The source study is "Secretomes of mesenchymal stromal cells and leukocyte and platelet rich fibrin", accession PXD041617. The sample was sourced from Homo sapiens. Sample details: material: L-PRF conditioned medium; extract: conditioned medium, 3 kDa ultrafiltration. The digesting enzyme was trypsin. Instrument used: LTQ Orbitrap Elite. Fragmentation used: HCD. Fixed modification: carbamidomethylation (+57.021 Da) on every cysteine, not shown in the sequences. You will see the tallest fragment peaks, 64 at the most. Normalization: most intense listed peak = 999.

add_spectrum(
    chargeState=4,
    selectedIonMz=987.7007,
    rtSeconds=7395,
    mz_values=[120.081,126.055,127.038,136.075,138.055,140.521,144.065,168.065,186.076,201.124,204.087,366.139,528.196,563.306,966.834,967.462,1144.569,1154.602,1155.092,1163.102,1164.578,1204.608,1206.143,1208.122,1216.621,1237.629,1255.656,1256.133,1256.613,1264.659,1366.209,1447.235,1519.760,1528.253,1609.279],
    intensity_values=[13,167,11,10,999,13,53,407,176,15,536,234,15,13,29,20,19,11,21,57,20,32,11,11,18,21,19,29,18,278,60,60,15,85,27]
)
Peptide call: not identified